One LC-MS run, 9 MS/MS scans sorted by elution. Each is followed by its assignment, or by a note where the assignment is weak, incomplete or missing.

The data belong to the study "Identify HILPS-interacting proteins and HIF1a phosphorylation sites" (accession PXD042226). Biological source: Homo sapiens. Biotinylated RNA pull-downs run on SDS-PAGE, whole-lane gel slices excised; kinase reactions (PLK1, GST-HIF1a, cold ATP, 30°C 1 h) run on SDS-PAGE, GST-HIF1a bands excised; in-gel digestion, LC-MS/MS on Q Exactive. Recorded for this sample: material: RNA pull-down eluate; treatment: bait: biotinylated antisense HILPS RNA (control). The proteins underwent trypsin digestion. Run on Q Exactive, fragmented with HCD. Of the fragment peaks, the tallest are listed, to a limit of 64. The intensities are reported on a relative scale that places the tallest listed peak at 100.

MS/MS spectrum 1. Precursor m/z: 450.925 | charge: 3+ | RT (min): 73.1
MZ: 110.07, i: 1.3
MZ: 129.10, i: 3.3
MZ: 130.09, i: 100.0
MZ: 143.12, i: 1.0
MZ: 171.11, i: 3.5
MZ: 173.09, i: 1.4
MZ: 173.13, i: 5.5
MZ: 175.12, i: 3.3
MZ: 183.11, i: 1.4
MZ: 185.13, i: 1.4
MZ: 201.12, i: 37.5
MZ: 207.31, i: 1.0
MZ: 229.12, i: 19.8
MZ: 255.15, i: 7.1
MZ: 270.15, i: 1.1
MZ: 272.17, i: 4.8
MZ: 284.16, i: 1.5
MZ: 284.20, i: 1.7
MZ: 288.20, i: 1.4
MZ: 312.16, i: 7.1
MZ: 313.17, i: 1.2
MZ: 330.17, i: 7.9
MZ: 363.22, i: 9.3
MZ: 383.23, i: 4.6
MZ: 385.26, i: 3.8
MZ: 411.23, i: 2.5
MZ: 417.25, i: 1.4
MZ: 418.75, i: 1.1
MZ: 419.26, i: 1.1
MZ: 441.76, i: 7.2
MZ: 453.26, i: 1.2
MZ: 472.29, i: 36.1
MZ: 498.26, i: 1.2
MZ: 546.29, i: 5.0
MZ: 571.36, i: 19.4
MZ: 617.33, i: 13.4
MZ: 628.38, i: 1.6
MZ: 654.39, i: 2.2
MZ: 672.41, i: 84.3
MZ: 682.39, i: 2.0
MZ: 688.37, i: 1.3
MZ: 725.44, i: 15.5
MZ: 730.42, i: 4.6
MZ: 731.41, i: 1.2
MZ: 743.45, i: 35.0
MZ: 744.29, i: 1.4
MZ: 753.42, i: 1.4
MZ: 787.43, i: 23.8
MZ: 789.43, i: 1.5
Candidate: LGLM(+15.99)PPPEPKVR isolated at M+1
Estimated probability: 30%
Measured neutral mass: 1349.753 Da (M+1 peak)
Marked peaks:
143.12 a2
171.11 b2
175.12 y1
284.20 b3
363.22 y6^2
385.26 y3-NH3
628.38 y5
725.44 y6
787.43 b8-CH4SO

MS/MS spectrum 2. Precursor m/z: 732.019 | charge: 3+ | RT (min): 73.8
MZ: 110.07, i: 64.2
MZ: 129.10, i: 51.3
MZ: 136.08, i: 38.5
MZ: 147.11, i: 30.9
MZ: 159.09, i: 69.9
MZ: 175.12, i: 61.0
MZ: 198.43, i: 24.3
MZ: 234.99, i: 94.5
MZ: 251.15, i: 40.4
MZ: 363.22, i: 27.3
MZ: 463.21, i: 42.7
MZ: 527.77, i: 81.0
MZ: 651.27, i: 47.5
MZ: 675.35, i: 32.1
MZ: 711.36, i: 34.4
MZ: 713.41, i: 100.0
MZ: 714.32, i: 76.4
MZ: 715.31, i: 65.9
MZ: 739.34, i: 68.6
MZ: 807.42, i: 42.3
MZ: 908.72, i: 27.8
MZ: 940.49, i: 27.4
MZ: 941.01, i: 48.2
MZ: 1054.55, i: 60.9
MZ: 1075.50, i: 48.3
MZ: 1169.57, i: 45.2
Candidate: HM(+15.99)FHVAWVDPEDPHKGFK isolated at M+1
Estimated probability: 65%
Not ruled out: HMFH(+15.99)VAWVDPEDPHKGFK isolated at M+1 10%; H(+15.99)MFHVAWVDPEDPHKGFK isolated at M+1 10%
The doubt is over which residue is modified.
Measured neutral mass: 2193.035 Da (M+1 peak)
Marked peaks, taking the likeliest candidate:
110.07 immonium H
129.10 y1-H2O
147.11 y1
159.09 immonium W
363.22 PHK internal
463.21 b7^2
527.77 y9^2
675.35 b6-CH4SO
739.34 b6
1054.55 y9
1169.57 y10

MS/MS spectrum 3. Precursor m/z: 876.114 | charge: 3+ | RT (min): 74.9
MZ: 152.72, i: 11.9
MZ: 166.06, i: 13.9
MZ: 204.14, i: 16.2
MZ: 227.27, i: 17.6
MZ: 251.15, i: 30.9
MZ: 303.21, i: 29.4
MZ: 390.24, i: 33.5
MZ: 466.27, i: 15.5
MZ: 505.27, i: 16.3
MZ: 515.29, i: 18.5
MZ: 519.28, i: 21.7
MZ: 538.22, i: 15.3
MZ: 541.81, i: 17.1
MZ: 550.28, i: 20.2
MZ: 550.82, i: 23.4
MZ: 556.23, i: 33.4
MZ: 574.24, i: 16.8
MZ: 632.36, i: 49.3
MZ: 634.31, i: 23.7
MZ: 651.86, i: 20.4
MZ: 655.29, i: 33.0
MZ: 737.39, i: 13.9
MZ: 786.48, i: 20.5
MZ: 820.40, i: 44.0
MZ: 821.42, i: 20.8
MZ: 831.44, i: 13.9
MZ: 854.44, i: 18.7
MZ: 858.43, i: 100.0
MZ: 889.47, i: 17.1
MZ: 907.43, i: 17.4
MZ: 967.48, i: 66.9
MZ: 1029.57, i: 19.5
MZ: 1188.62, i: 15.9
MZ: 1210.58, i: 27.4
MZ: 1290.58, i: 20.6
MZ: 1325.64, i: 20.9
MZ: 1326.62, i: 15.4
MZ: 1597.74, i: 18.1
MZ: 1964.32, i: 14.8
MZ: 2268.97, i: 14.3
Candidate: LHDKVHTVVASNN(+0.98)GSVFSVEVDGSK
Estimated probability: 75%
Not ruled out: LHDKVHTVVASN(+0.98)NGSVFSVEVDGSK 15%
The doubt is over which residue is modified.
Measured neutral mass: 2625.320 Da
Marked peaks, taking the likeliest candidate:
251.15 b2
505.27 y5
515.29 b9^2
541.81 b10-H2O^2
550.82 b10^2
634.31 y6
737.39 b14^2
820.40 y8
821.42 b16-H2O^2
831.44 b7
967.48 y9
1029.57 b9
1210.58 y12
1325.64 y13
1597.74 y16

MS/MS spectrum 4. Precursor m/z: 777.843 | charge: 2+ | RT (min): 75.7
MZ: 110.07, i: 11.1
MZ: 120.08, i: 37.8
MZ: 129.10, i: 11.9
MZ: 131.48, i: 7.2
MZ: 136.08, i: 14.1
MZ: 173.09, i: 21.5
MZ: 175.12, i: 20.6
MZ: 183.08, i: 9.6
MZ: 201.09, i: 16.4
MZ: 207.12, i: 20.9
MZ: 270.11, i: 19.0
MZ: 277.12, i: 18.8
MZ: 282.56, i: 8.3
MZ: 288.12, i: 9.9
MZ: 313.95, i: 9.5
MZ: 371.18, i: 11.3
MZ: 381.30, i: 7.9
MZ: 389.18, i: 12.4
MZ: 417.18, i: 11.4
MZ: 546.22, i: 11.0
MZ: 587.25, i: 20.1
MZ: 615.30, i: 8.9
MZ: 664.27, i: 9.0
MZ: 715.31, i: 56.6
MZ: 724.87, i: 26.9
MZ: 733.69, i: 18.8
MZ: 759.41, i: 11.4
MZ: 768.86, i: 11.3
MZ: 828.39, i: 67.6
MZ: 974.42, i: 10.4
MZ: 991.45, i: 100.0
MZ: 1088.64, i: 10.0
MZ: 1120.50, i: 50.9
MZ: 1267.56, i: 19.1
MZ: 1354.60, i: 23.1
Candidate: EASFEYLQN(-17.03)EGER
Estimated probability: 70%
Measured neutral mass: 1553.671 Da
Marked peaks:
120.08 immonium F
136.08 immonium Y
173.09 a2
175.12 y1
183.08 b2-H2O
201.09 b2
270.11 b3-H2O
277.12 FE internal
288.12 b3
417.18 b4-H2O
546.22 b5-H2O
587.25 y5
715.31 y6
828.39 y7
974.42 y8-NH3
991.45 y8
1120.50 y9
1267.56 y10
1354.60 y11

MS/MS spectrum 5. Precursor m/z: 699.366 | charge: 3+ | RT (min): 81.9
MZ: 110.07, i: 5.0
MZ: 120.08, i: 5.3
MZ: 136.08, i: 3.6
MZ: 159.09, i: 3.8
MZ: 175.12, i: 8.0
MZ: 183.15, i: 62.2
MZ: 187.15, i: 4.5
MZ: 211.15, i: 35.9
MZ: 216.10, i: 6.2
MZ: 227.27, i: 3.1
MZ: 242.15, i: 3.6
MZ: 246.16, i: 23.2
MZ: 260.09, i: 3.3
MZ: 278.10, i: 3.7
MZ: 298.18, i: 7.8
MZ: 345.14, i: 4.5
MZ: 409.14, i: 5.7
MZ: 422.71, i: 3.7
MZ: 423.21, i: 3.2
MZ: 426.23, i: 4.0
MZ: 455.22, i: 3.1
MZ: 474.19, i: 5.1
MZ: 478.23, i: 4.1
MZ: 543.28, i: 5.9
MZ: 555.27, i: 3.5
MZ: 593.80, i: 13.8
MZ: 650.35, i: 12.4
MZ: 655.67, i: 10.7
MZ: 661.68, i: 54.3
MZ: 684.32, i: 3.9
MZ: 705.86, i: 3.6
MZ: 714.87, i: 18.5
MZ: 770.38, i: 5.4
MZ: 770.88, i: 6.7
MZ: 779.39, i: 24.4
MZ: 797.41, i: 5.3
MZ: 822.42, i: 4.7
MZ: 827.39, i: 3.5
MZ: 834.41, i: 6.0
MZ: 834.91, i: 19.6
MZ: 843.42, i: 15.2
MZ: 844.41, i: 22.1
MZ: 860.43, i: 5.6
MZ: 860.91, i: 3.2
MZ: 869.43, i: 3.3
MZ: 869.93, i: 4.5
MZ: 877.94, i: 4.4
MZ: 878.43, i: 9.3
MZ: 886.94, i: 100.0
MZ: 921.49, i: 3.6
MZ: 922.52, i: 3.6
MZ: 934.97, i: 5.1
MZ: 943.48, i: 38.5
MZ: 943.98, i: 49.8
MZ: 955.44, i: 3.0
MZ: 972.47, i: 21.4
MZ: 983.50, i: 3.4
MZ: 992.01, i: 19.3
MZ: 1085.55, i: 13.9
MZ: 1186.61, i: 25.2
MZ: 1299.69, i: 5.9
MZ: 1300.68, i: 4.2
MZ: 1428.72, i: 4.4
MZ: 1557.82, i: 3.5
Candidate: IPLSQEEITLQGH(+57.02)AFEAR
Estimated probability: 45%
Not ruled out: IPLSQEEITLQGHAFE(+57.02)AR 30%
The doubt is over which residue is modified.
Measured neutral mass: 2095.076 Da
Marked peaks, taking the likeliest candidate:
110.07 immonium H
120.08 immonium F
175.12 y1
183.15 a2
211.15 b2
216.10 SQ internal
242.15 LQ internal
246.16 y2
298.18 PLS internal
345.14 SQE internal
422.71 y7^2
474.19 SQEE internal
478.23 y8-NH3^2
543.28 y9^2
593.80 y10^2
650.35 y11^2
661.68 y17^3
684.32 PLSQEE internal
705.86 y12-H2O^2
714.87 y12^2
770.38 y13-H2O^2
770.88 y13-NH3^2
779.39 y13^2
797.41 b7
827.39 y7-NH3
834.41 y14-H2O^2
834.91 y14-NH3^2
843.42 y14^2
844.41 y7
877.94 y15-H2O^2
878.43 y15-NH3^2
886.94 y15^2
934.97 y16-NH3^2
943.48 y16^2
943.98 y16^2 isotope
955.44 y8-NH3
972.47 y8
983.50 y17-NH3^2
992.01 y17^2
1085.55 y9
1186.61 y10
1299.69 y11
1557.82 b14-NH3

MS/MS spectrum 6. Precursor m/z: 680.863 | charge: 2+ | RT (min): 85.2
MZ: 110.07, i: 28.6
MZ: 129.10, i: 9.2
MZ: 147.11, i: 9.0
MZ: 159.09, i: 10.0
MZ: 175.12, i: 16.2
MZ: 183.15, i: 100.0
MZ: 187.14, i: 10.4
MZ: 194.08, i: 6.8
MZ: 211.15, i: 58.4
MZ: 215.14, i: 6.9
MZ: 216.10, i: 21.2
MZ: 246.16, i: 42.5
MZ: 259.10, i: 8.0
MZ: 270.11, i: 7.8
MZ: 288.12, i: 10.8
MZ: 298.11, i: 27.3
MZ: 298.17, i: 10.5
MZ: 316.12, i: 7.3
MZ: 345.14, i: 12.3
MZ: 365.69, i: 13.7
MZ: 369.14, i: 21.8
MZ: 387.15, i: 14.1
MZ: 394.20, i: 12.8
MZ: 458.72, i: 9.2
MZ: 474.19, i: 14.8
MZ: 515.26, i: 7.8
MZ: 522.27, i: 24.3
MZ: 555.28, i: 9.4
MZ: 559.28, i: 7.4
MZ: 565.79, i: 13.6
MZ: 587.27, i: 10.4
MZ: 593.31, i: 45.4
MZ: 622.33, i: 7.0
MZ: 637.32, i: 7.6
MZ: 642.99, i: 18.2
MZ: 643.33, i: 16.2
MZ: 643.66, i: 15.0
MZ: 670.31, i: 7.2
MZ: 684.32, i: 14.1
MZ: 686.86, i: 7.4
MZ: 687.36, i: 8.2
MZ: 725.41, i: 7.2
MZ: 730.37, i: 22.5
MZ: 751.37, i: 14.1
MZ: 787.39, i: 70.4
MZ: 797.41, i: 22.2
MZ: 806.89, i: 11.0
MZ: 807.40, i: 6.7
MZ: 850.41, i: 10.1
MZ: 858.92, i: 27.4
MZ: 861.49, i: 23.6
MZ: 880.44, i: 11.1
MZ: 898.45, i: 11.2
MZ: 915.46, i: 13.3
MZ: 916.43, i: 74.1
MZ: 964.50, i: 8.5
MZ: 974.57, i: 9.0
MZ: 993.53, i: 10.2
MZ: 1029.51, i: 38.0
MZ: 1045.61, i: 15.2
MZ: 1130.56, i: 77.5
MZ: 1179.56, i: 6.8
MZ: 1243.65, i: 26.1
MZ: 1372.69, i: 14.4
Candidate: EE(+57.02)AISNMVVALK
Estimated probability: 25%
Not ruled out: E(+57.02)EAISNMVVALK 15%
The doubt is over which residue is modified.
Measured neutral mass: 1359.711 Da
Marked peaks, taking the likeliest candidate:
129.10 y1-H2O
147.11 y1
288.12 a2
298.11 b2-H2O
316.12 b2
369.14 b3-H2O
387.15 b3
559.28 a5
587.27 b5
861.49 y8
974.57 y9
1045.61 y10

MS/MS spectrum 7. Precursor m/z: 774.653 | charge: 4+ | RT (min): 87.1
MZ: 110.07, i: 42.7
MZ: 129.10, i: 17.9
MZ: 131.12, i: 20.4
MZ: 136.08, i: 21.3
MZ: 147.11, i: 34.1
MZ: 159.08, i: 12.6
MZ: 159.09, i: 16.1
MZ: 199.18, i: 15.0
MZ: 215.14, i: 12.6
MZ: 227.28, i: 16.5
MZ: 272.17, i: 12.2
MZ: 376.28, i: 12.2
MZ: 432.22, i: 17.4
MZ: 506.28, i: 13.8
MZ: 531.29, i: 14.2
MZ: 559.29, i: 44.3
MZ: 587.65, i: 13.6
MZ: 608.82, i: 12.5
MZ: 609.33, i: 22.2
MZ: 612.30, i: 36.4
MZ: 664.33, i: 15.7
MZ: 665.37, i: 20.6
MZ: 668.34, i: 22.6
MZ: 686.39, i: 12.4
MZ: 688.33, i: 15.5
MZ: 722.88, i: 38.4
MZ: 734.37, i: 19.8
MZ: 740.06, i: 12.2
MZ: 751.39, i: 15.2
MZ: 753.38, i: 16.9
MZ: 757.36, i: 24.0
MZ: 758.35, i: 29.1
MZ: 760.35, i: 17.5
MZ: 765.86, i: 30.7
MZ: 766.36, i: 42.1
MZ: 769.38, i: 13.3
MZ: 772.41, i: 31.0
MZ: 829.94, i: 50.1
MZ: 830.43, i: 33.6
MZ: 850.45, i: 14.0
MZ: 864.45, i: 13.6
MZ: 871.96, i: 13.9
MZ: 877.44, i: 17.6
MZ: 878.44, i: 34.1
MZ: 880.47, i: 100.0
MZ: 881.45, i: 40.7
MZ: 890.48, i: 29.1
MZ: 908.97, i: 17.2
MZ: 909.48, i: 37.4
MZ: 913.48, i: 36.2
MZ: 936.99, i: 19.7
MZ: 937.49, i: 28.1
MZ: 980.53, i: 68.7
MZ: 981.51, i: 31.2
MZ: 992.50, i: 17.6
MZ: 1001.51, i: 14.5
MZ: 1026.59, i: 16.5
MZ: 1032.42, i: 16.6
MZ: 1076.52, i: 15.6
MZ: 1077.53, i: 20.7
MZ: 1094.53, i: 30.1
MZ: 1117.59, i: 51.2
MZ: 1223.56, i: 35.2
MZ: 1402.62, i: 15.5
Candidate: LQVEH(+57.02)TVTEEITDVDLVHAQIHVAEGR
Estimated probability: 30%
Not ruled out: LQVE(+57.02)HTVTEEITDVDLVHAQIHVAEGR 20%; (+57.02)-LQVEHTVTEEITDVDLVHAQIHVAEGR 20%
The doubt is over which residue is modified.
Measured neutral mass: 3094.583 Da
Marked peaks, taking the likeliest candidate:
110.07 immonium H
432.22 y4
531.29 y5
559.29 y10^2
608.82 y11^2
612.30 b10^2
664.33 b5
665.37 y12^2
668.34 y6
722.88 y13^2
772.41 y14^2
829.94 y15^2
864.45 b7
909.48 y8
936.99 y17^2
937.49 y17^2 isotope
980.53 y9
992.50 y18-H2O^2
1001.51 y18^2
1076.52 b9-H2O
1094.53 b9
1117.59 y10
1223.56 b10

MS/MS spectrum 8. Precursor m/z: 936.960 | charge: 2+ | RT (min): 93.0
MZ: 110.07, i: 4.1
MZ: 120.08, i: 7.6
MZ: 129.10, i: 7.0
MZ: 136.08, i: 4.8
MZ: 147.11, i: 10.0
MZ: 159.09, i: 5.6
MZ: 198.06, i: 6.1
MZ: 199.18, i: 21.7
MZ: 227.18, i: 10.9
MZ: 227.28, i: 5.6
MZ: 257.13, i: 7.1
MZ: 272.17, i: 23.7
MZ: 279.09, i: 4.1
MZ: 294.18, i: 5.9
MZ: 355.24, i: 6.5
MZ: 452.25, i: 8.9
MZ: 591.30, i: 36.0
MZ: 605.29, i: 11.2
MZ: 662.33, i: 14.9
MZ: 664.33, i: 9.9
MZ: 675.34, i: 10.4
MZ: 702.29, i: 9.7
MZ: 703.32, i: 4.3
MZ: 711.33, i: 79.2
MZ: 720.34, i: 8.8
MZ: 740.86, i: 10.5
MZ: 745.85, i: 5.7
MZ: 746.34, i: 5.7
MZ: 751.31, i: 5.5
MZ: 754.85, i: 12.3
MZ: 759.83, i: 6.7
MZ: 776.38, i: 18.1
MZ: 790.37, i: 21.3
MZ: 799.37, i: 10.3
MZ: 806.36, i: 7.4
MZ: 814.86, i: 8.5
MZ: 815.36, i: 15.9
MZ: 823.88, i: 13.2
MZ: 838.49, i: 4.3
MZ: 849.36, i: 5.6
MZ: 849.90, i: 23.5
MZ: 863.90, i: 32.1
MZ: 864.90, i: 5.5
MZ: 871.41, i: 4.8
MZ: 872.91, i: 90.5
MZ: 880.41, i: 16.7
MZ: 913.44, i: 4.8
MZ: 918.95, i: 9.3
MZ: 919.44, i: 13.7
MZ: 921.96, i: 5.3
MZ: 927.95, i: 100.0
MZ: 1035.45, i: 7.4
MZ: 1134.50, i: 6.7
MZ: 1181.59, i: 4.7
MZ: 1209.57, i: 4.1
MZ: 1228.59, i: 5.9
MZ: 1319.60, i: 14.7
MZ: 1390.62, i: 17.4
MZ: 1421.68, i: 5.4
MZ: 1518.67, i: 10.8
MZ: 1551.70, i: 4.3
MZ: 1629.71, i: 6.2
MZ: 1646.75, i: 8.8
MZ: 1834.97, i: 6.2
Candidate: IIQQAGQVWFPDSAFK plus a potassium ion in place of a proton (+37.956 Da), site not determined
Estimated probability: 90%
Measured neutral mass: 1871.905 Da
Marked peaks:
120.08 immonium F
129.10 y1-H2O
147.11 y1
159.09 immonium W
199.18 a2
227.18 b2
257.13 QAG internal
294.18 y2
355.24 b3
452.25 y4
702.29 y6
814.86 y14-H2O^2
815.36 y14-NH3^2
823.88 y14^2
838.49 b8
849.36 y7
871.41 y15-H2O^2
880.41 y15^2
927.95 precursor-H2O^2
1035.45 y8
1134.50 y9
1319.60 y11
1390.62 y12
1421.68 b12
1518.67 y13
1629.71 y14-NH3
1646.75 y14

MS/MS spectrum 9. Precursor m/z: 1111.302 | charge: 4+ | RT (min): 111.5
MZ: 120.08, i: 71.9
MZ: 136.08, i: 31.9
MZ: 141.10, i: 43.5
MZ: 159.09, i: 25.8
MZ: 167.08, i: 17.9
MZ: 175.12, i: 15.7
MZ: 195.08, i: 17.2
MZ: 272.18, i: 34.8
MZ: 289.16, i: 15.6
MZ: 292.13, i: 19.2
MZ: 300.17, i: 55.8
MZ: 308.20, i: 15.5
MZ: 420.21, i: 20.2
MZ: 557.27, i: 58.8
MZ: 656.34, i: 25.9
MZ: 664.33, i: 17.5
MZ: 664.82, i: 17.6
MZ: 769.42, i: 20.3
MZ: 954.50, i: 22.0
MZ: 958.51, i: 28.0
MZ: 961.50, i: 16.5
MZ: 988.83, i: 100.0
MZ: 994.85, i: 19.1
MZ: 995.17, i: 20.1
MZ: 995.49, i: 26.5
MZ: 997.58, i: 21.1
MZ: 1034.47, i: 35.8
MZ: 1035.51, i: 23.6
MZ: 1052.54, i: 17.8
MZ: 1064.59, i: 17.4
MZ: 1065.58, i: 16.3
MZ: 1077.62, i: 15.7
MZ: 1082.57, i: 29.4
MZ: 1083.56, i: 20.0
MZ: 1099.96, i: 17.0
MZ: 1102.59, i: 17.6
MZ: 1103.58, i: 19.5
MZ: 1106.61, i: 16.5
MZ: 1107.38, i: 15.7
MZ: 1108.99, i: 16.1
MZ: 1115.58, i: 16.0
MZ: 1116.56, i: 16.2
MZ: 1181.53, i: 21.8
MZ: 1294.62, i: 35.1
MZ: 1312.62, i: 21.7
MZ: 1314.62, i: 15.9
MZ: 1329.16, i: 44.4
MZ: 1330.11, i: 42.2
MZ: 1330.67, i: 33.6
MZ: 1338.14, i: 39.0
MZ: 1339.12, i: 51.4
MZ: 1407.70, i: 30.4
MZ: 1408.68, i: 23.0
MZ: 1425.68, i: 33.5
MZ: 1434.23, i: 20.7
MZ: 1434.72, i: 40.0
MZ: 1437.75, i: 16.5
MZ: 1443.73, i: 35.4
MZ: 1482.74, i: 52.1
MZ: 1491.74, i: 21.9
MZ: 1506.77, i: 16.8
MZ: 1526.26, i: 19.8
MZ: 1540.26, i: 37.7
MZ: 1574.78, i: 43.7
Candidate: unidentified
Measured neutral mass: 4441.179 Da